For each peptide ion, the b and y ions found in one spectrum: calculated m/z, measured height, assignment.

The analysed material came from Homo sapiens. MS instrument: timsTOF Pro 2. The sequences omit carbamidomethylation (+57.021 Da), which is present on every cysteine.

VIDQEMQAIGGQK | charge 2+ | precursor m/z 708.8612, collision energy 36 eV
(389.21 100) <y4>
(502.30 45) <y5>
(573.34 42) <y6>
(585.29 63) <b5>
(701.39 33) <y7>
(832.43 69) <y8>
(844.39 35) <b7>
(915.42 19) <b8>
(961.48 53) <y9>
(1028.51 61) <b9>
(1089.54 44) <y10>
(1204.56 30) <y11>
(1270.61 25) <b12>
(1317.65 14) <y12>

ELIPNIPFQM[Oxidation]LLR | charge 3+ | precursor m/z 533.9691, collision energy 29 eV
(243.13 33) <b2>
(356.22 44) <b3>
(401.29 43) <y3>
(412.23 60) <y6(2+)>
(453.27 39) <b4>
(460.75 65) <y7(2+)>
(548.32 100) <y4>
(567.31 51) <b5>
(622.84 66) <y10(2+)>
(676.38 40) <y5>
(680.40 67) <b6>
(777.45 21) <b7>
(823.45 30) <y6>
(920.50 91) <y7>
(924.52 41) <b8>
(1033.59 35) <y8>
(1147.63 26) <y9>

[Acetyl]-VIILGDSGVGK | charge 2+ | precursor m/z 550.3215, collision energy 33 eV
(255.17 100) <b2>
(303.20 54) <y3>
(360.22 68) <y4>
(368.25 77) <b3>
(447.26 81) <y5>
(562.28 33) <y6>
(619.30 74) <y7>
(732.39 70) <y8>
(845.47 69) <y9>

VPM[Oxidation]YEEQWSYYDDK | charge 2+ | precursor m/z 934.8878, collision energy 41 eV
(636.27 100) <b5>
(703.29 89) <y5>
(976.40 88) <y7>
(1104.46 78) <y8>
(1233.51 80) <y9>

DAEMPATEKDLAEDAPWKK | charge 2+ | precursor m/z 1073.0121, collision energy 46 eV
(275.21 100) <y2>
(558.34 58) <y4>
(629.38 75) <y5>
(845.33 84) <b8>
(1057.57 20) <y9>
(1172.59 61) <y10>
(1698.87 41) <y15>

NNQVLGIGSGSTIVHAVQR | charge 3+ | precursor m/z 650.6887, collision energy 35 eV
(229.09 66) <b2>
(355.21 50) <y6(2+)>
(357.15 100) <b3>
(402.25 28) <y3>
(411.75 36) <y7(2+)>
(456.22 22) <b4>
(473.28 33) <y4>
(505.79 49) <y9(2+)>
(534.30 32) <y10(2+)>
(569.30 20) <b5>
(606.33 45) <y12(2+)>
(610.34 77) <y5>
(626.33 16) <b6>
(662.87 36) <y13(2+)>
(691.38 53) <y14(2+)>
(709.41 58) <y6>
(739.39 17) <b15(2+)>
(739.41 26) <b7>
(747.92 58) <y15(2+)>
(796.43 28) <b8>
(797.46 10) <y16(2+)>
(822.49 23) <y7>
(824.44 28) <b17(2+)>
(918.51 20) <y18(2+)>
(923.54 29) <y8>
(940.48 33) <b10>
(1010.57 24) <y9>
(1067.60 19) <y10>
(1154.63 25) <y11>
(1211.65 16) <y12>

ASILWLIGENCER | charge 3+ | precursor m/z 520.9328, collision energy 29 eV
(272.16 33) <b3>
(382.65 98) <y6(2+)>
(385.24 100) <b4>
(571.32 31) <b5>
(578.24 44) <y4>
(684.41 26) <b6>
(707.28 68) <y5>
(764.30 87) <y6>
(877.38 66) <y7>
(990.47 84) <y8>
(1176.55 27) <y9>